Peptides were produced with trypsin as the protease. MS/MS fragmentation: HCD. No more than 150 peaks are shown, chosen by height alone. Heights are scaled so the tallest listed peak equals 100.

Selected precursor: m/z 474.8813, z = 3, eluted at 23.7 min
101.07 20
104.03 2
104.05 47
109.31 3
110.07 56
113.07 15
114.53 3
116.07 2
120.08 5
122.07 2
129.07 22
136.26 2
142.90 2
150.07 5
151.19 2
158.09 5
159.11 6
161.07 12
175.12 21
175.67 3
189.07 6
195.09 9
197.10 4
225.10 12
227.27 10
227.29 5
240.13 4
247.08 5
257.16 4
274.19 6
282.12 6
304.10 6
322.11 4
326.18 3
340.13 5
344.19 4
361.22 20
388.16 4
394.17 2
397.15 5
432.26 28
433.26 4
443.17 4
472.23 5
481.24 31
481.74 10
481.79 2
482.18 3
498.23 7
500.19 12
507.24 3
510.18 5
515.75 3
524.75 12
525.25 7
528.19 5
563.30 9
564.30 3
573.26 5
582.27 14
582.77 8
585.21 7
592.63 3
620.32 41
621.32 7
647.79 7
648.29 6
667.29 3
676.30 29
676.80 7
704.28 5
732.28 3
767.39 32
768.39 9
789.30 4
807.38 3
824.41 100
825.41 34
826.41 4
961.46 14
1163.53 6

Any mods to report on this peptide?
No modifications to list.

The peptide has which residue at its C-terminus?
It is arginine (R).

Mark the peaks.
- y1 +R, 175.12
- y2 +V, 274.19
- y3 +S, 361.22
- y4 +A, 432.26
- y5 +M, 563.30
- y6 +G, 620.32
- y7 +F, 767.39
- y8 +G, 824.41
- y9 +H, 961.46
- y9^2, 481.24
- y10^2 +S, 524.75
- y11 +D, 1163.53
- y11^2, 582.27
- y12^2 +M, 647.79
- y13^2 +G, 676.30
- b2 +AG, 129.07
- y1-NH3, 158.09
- y2-NH3, 257.16
- y3-NH3, 344.19
- y8-NH3, 807.38
- y9-H2O^2, 472.23
- y10-H2O^2, 515.75
- y11-H2O^2, 573.26
- y13-H2O^2, 667.29
- a2, 101.07
- int(GM-CO), 161.07
- int(GM), 189.07
- int(HG), 195.09
- int(SH-CO), 197.10
- int(SH), 225.10
- int(MD), 247.08
- int(SHG), 282.12
- int(GMD), 304.10
- int(DSH-H2O), 322.11
- int(DSH), 340.13
- int(DSHG), 397.15
- Imm-M, 104.05
- Imm-H, 110.07
- Imm-F, 120.08
- y4 iso1, 433.26
- y9^2 iso1, 481.74
- y10^2 iso1, 525.25
- y5 iso1, 564.30
- y11^2 iso1, 582.77
- y6 iso1, 621.32
- y12^2 iso1, 648.29
- y13^2 iso1, 676.80
- y7 iso1, 768.39
- y8 iso1, 825.41
- y8 iso2, 826.41

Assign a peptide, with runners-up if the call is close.
AGMDSHGFGMASVR (99%)